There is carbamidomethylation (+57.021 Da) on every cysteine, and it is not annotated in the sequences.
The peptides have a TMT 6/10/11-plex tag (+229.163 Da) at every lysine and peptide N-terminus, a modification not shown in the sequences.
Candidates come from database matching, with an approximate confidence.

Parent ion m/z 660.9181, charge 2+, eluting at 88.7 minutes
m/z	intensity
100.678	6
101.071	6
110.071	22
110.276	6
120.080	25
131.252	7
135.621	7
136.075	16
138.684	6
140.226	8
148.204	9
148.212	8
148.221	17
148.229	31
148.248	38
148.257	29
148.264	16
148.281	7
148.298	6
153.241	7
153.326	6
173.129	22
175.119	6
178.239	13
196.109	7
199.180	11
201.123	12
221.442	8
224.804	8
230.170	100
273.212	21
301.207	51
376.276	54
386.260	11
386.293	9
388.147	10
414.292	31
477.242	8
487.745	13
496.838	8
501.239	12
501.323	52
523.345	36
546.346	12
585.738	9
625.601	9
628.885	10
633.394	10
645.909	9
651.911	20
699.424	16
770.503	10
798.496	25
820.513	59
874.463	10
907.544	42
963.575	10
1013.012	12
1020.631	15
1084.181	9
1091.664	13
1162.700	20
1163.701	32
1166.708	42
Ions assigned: 376.276: y1, 523.345: y2, 820.513: y5, 907.544: y6, 1020.631: y7, 301.207: b1, 414.292: b2, 501.323: b3, 699.424: b5, 798.496: b6, 273.212: a1, 386.293: a2, 651.911: precursor-H2O^2, 120.080: immonium F, 230.170: cleaved tag
Potential peptides:
#1 ALSPTVFK, probability 99%
Elemental formula: C57[13C]8H107N11[15N]2O15 | Calculated monoisotopic mass: 1319.8219 Da | Explained intensity: 47% | Bond coverage: 6 of 7 | Precursor neutral mass: 1319.822 Da | Order not shown by the fragments: P4-T5

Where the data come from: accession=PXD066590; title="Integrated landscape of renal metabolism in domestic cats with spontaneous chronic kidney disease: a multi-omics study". Sample organism: Felis catus. Tissue bead-beaten in RIPA, spiked with beta-lactoglobulin, reduced, alkylated, acetone precipitated, trypsin/Lys-C digested, TMT 6-plex labelled, pooled, RP and SCX cleaned; nanoLC-MS/MS on Orbitrap Fusion Lumos, three injections per TMT set. Enzyme: trypsin. Measured on Orbitrap Fusion Lumos.